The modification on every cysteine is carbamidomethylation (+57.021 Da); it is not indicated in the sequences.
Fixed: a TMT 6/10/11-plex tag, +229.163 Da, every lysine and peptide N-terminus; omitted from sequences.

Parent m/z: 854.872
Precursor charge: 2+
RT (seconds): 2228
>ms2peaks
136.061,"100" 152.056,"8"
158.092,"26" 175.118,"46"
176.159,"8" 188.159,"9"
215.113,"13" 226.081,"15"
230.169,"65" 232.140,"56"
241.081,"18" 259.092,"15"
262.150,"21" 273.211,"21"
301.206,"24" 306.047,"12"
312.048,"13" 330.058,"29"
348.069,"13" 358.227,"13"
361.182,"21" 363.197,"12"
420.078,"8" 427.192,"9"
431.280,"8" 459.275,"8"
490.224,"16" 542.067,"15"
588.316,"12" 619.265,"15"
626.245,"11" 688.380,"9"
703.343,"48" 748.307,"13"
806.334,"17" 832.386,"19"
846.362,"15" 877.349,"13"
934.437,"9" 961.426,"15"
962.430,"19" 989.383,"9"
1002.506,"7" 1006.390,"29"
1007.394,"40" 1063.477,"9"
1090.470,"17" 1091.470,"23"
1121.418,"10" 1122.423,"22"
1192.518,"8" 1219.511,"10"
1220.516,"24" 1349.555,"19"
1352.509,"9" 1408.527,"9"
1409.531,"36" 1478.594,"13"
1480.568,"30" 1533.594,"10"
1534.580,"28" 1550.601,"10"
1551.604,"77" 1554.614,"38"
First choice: AGTEDEEEEEEGR (99%)
Modifications: only the fixed ones
Matched intensity: 43%
From protein: Proteasome assembly chaperone 1 (PSMG1, O95456)
Protein positions: 16-28
Observed mass: 1707.729 Da
Assignments: 158.092 y1-NH3, 175.118 y1, 215.113 y2-NH3, 230.169 whole tag, 232.140 y2, 273.211 a1, 301.206 b1, 358.227 b2, 361.182 y3, 431.280 a3, 459.275 b3, 490.224 y4, 588.316 b4, 619.265 y5, 703.343 b5, 748.307 y6, 832.386 b6, 846.362 prec-NH3(2+), 877.349 y7, 961.426 b7, 1006.390 y8, 1090.470 b8, 1091.470 b8 isotope, 1121.418 y9, 1219.511 b9, 1408.527 y12

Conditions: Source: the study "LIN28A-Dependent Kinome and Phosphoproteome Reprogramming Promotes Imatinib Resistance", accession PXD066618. Taxonomy: Homo sapiens. Sample details: material: cells; medium: IMDM with GlutaMAX and 10% fetal bovine serum; extract: pSer/pThr phosphopeptides (Ti4+-IMAC). Proteins were subjected to digestion with trypsin. MS2 spectra: HCD, acquired on Q Exactive Plus.